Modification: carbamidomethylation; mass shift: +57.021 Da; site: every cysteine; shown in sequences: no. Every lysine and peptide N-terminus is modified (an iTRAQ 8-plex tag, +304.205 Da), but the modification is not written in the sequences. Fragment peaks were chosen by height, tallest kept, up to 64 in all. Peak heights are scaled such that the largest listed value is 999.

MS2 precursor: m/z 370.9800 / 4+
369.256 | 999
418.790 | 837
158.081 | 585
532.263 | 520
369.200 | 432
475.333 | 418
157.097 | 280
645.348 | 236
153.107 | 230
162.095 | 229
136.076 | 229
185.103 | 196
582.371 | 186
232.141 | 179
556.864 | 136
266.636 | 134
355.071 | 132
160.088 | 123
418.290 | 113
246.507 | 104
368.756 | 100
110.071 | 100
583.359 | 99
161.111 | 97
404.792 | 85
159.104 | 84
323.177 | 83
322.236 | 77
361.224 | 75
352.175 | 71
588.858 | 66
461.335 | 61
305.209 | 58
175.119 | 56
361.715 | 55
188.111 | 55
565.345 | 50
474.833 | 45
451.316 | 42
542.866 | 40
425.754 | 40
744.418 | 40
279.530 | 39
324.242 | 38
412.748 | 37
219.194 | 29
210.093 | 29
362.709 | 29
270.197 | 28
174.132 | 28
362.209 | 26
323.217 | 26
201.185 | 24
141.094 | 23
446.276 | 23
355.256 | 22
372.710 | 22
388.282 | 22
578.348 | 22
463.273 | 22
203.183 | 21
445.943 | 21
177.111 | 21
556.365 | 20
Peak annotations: 110.071 imm. H; 136.076 imm. Y; 175.119 y1; 185.103 y3++; 232.141 y2; 266.636 y4++; 323.177 y5++; 352.175 y3-NH3; 369.200 y3; 369.256 b1++; 372.710 y6++; 418.790 b2++; 475.333 b3++; 532.263 y4; 556.864 b4++; 645.348 y5; 744.418 y6
Likeliest peptide: KVLYHGR - 0.90
Molecular formula: C54[13C]14H113N19[15N]2O15; Intensity explained: 56%; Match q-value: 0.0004; Protein: Spermine/spermidine synthase (PHATRDRAFT_55177, B7GDS3); Organism: Phaeodactylum tricornutum; Neutral mass: 1479.891 Da

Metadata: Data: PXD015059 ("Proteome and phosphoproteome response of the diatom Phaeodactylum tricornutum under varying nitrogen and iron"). The sample comes from Phaeodactylum tricornutum. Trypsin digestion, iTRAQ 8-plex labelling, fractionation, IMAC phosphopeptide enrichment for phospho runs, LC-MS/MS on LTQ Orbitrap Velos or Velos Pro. Conditions of this sample: material: cells. The proteins underwent trypsin digestion. Acquisition instrument: LTQ Orbitrap Velos.